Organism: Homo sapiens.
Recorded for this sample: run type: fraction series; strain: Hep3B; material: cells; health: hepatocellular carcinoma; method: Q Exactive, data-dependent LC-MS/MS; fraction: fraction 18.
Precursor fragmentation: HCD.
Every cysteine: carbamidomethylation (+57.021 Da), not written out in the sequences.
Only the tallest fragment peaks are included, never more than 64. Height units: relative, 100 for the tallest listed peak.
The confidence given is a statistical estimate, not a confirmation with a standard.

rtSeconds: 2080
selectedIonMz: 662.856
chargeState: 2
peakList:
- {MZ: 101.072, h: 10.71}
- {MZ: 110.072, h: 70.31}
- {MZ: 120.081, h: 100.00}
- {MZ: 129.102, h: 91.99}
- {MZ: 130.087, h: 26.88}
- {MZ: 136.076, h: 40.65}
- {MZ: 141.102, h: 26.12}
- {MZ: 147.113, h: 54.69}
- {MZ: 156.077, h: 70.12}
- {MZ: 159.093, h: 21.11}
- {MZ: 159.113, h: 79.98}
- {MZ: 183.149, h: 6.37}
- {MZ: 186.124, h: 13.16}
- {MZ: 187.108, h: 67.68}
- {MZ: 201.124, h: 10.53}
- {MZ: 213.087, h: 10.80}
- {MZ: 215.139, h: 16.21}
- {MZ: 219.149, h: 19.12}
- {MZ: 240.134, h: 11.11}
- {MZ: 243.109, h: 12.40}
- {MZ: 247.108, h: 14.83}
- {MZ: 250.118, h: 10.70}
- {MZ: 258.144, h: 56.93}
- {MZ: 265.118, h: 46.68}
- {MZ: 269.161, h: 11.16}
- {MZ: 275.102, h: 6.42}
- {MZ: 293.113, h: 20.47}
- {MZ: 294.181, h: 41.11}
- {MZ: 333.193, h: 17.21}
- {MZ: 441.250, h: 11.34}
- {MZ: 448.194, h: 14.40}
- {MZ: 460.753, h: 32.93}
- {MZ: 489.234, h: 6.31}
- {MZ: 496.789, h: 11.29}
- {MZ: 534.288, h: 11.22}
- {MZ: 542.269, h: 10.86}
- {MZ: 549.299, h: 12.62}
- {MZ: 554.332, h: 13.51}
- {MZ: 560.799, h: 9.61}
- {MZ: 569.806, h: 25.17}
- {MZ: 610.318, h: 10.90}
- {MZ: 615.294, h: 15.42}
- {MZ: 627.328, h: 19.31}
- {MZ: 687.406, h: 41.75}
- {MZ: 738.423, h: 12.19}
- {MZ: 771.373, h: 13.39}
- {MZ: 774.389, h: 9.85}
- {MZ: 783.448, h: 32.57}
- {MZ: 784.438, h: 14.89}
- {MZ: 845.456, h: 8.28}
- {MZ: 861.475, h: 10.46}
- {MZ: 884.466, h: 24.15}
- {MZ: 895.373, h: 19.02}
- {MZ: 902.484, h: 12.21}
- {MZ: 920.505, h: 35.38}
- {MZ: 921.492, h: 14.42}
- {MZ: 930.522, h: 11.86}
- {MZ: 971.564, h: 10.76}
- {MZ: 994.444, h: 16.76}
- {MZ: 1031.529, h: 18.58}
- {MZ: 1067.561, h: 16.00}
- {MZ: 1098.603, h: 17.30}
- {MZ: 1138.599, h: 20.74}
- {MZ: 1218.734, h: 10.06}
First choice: SVAFHTQLFFK (confidence 99%)
PTMs: none
Monoisotopic mass: 1323.6976 Da
Intensity explained: 59%
Neutral mass: 1323.697 Da
Fragment ions:
Imm-Q: 101.072
Imm-H: 110.072
Imm-F: 120.081
y(1)-H2O: 129.102
y(1)-NH3: 130.087
y(1): 147.113
a(2): 159.113
b(2): 187.108
b(3)-H2O: 240.134
b(3): 258.144
y(2): 294.181
y(5)-NH3^2: 333.193
y(3): 441.250
y(7)^2: 460.753
y(8)^2: 534.288
b(5): 542.269
y(4): 554.332
y(9)-H2O^2: 560.799
y(9)^2: 569.806
b(7): 771.373
y(6): 783.448
b(8): 884.466
y(7)-H2O: 902.484
y(7): 920.505
b(9): 1031.529
y(8): 1067.561
y(9): 1138.599